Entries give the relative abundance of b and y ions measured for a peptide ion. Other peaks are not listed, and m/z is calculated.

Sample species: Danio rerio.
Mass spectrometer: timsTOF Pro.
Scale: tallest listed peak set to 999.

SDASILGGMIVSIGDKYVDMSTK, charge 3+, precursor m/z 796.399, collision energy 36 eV
203.066 204 b2
248.160 435 y2
274.103 296 b3
335.193 361 y3
361.135 999 b4
466.233 92 y4
474.219 675 b5
581.260 231 y5
587.304 176 b6
628.813 194 y11²⁺
644.325 185 b7
672.329 657 y12²⁺
680.328 462 y6
701.346 370 b8
721.863 555 y13²⁺
778.405 296 y14²⁺
832.387 204 b9
843.392 204 y7
843.926 435 y15²⁺
872.436 222 y16²⁺
900.947 583 y17²⁺
903.969 102 b18²⁺
957.489 583 y18²⁺
971.487 351 y8
1014.031 500 y19²⁺
1057.547 314 y20²⁺
1093.066 407 y21²⁺
1143.535 83 y10
1256.619 231 y11
1343.651 83 y12
1442.720 120 y13

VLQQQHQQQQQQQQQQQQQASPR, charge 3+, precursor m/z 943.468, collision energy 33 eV
272.172 545 y2
359.204 618 y3
430.241 999 y4
558.299 182 y5
597.336 400 b5
599.800 164 y10²⁺
663.829 781 y11²⁺
686.358 327 y6
727.858 200 y12²⁺
751.877 944 b12²⁺
814.417 182 y7
919.946 818 y15²⁺
943.964 436 b15²⁺
1136.052 781 b18²⁺
1279.116 726 b21²⁺

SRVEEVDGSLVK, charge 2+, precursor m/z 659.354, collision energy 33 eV
246.181 209 y2
359.265 395 y3
446.297 461 y4
472.251 263 b4
503.319 999 y5
601.294 702 b5
618.346 252 y6
700.362 318 b6
717.414 801 y7
815.389 406 b7
846.457 472 y8
872.411 263 b8
959.443 527 b9
975.499 340 y9
1072.527 296 b10
1074.568 230 y10
1171.595 461 b11

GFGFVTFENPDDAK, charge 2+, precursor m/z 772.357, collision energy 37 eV
205.097 508 b2
218.150 789 y2
262.119 131 b3
333.177 412 y3
409.187 377 b4
448.204 570 y4
508.255 605 b5
545.257 491 y5
609.303 79 b6
659.299 999 y6
756.372 272 b7
788.342 631 y7
885.414 412 b8
935.411 228 y8
999.457 202 b9
1036.458 447 y9
1135.527 579 y10
1326.564 307 b12
1339.616 368 y12

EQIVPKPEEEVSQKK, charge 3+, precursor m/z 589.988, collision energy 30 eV
258.108 683 b2
275.208 256 y2
295.187 452 y5²⁺
359.708 359 y6²⁺
371.193 435 b3
403.266 350 y3
424.230 222 y7²⁺
470.261 265 b4
490.298 760 y4
537.277 999 y9²⁺
589.367 521 y5
590.298 563 b10²⁺
601.325 461 y10²⁺
649.851 854 y11²⁺
683.348 94 b12²⁺
699.385 999 y12²⁺
718.409 282 y6
755.927 794 y13²⁺
811.425 154 b14²⁺
847.452 94 y7
976.495 307 y8
1073.547 196 y9
1298.695 111 y11

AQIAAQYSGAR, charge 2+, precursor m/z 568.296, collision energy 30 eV
200.103 80 b2
246.156 60 y2
303.178 60 y3
313.187 176 b3
384.224 92 b4
390.210 167 y4
455.261 149 b5
553.273 305 y5
583.320 60 b6
681.331 287 y6
746.383 42 b7
752.369 584 y7
823.406 999 y8
936.490 252 y9

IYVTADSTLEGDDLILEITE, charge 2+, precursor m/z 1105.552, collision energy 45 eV
249.108 590 y2
277.155 132 b2
362.192 999 y3
376.223 241 b3
477.271 674 b4
491.235 132 y4
548.308 253 b5
604.319 457 y5
663.335 385 b6
717.403 132 y6
750.367 289 b7
830.487 265 y7
851.415 313 b8
964.499 108 b9
1093.541 132 b10
1117.562 132 y10
1265.590 445 b12

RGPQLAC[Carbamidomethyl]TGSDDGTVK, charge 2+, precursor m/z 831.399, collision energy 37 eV
246.181 583 y2
404.250 708 y4
439.241 264 b4
519.277 555 y5
552.325 736 b5
623.362 333 b6
634.304 541 y6
721.336 250 y7
778.358 694 y8
783.393 999 b7
884.441 264 b8
941.462 208 b9
1028.494 319 b10
1039.436 305 y10
1143.521 125 b11
1223.557 291 y12
1258.548 555 b12
1315.570 527 b13

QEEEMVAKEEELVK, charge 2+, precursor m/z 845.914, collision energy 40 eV
359.265 881 y3
516.194 588 b4
617.350 999 y5
746.303 783 b6
746.393 979 y6
874.488 940 y7
1044.594 196 y9
1433.719 176 y12

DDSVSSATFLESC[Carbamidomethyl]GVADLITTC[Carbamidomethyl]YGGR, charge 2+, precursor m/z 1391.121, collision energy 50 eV
232.140 207 y2
289.162 94 y3
318.093 471 b3
417.162 311 b4
452.225 311 y4
504.194 292 b5
591.226 330 b6
612.256 716 y5
662.263 349 b7
713.304 999 y6
763.310 415 b8
814.351 848 y7
910.379 113 b9
927.435 377 y8
1023.463 330 b10
1040.519 273 y9
1152.505 179 b11
1155.546 85 y10
1226.583 650 y11
1325.652 405 y12
1382.673 179 y13
1399.568 198 b13
1555.658 481 b15
1629.736 94 y15